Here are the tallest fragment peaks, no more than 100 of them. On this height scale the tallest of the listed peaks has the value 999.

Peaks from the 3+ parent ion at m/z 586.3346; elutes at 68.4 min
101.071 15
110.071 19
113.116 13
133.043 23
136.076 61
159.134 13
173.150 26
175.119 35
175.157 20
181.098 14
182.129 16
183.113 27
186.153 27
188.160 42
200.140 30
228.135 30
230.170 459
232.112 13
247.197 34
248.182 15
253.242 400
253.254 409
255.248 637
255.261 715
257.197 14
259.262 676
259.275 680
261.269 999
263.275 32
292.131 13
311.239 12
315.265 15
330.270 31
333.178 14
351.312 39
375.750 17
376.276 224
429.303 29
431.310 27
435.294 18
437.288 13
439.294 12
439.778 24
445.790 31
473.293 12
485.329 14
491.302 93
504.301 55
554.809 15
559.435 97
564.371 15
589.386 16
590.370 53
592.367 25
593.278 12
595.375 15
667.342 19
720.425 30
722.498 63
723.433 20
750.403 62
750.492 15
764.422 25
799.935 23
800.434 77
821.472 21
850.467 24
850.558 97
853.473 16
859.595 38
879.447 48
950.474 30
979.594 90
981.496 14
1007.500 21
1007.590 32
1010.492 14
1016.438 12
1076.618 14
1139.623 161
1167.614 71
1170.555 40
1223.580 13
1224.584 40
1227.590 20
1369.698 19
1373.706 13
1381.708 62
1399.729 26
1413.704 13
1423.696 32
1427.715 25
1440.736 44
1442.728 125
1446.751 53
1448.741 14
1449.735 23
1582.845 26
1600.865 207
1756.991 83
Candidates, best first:
1. (tmt)-K(tmt)YQEC(cam)VDK(tmt) (prob. 0.90)
Mods: a TMT 6/10/11-plex tag on the N-terminus, a TMT 6/10/11-plex tag on K1, carbamidomethylation on C5 and a TMT 6/10/11-plex tag on K8 | Calculated mass: 1755.9798 Da | Protein: DnaJ homolog subfamily C member 3 (MGAL_10B059876, A0A8B6BPW4) | Protein positions: 281-288
Identified fragments: immonium Q 101.071, immonium C(cam) 133.043, immonium Y 136.076, tag ion 230.170, b2++ 375.750, y1 376.276, b3++ 439.778, y2-H2O 473.293, y2 491.302, b4++ 504.301, a1 559.435, y3 590.370, a2 722.498, y4 750.403, b2 750.492, a3 850.558, y5 879.447, a4 979.594, y6 1007.500, b4 1007.590, a5 1139.623, b5 1167.614, y7 1170.555, b7 1381.708, precursor 1756.991

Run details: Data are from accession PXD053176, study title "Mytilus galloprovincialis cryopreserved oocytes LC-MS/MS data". Organism(s): Mytilus galloprovincialis. Sample details: material: oocytes; multiplexed conditions: seawater control, DMSO 1.5 M, ethylene glycol 1.5 M, each cryoprotectant with flash freezing or monitored slow freezing; fraction: 4. Enzyme: trypsin. Measured on LTQ Orbitrap Elite.